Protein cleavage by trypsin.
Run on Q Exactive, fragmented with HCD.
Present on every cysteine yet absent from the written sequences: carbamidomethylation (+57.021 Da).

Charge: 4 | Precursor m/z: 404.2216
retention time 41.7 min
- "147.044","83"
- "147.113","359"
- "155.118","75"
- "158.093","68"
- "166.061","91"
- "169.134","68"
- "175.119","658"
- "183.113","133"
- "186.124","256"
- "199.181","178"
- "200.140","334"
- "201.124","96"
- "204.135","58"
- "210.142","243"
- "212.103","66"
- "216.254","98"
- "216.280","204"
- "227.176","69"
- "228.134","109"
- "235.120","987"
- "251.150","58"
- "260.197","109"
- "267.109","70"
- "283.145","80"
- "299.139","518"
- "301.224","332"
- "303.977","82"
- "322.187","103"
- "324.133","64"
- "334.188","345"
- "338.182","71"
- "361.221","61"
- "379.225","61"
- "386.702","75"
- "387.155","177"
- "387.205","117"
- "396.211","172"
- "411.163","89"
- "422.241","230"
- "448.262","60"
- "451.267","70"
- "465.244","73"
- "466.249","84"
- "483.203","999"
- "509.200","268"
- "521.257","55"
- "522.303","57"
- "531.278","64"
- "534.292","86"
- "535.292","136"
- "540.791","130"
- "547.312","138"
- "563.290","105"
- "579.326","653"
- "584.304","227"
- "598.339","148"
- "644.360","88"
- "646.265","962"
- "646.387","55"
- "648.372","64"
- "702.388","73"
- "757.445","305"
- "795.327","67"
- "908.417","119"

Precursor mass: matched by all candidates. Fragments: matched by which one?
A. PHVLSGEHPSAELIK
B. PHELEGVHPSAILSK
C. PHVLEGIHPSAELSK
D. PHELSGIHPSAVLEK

(A)
The number of matched b and y ions is 9 for A, 2 for B, 6 for C and 3 for D.

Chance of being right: 99%
Annotated peaks: y1 147.113, y2 260.197, y7 757.445, y7^2 379.225, y10^2 540.791, y11^2 584.304, b2 235.120, b3 334.188, b10^2 521.257, y6-NH3^2 322.187, int GEH 324.133, int SGEH 411.163